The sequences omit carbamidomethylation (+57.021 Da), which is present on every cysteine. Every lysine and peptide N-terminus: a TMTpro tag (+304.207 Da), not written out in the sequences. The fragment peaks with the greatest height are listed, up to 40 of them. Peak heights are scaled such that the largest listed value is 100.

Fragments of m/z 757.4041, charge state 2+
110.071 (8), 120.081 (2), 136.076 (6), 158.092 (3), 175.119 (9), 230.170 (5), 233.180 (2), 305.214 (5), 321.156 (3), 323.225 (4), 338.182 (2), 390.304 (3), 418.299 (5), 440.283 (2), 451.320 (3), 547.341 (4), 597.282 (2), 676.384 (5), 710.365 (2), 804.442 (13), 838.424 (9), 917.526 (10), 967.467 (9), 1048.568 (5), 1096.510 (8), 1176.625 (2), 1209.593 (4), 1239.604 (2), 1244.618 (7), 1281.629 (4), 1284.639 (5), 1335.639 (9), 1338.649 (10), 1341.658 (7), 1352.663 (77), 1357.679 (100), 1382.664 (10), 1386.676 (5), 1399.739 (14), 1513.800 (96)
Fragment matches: 175.119 (y1 +R), 338.182 (y2 +Y), 597.282 (y4 +MQ), 710.365 (y5 +L), 838.424 (y6 +Q), 967.467 (y7 +E), 1096.510 (y8 +E), 418.299 (b1 +L), 547.341 (b2 +E), 676.384 (b3 +E), 804.442 (b4 +Q), 917.526 (b5 +L), 1048.568 (b6 +M), 1176.625 (b7 +Q), 158.092 (y1-NH3), 321.156 (y2-NH3), 390.304 (a1), 1513.800 (precursor), 136.076 (imm. Y), 305.214 (cleaved tag)
Candidate: LEEQLMQYR (99%)
Modifications: only the fixed ones; Molecular formula: C60[13C]7H109N15[15N]2O20S; Matched intensity: 41%; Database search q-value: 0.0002; From protein: Golgin A3 (Golga3, D3ZLD5); Order not shown by the fragments: none

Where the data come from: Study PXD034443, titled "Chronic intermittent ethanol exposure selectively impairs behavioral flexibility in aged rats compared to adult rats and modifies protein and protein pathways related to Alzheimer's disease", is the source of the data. The analysed material came from Rattus norvegicus. Sample conditions: material: hippocampus; time: young adult (8 weeks old at start); tmt mix: ethanol gavage and water gavage rats; fraction: 22. Digestion of the proteins employed trypsin. Run on Q Exactive HF.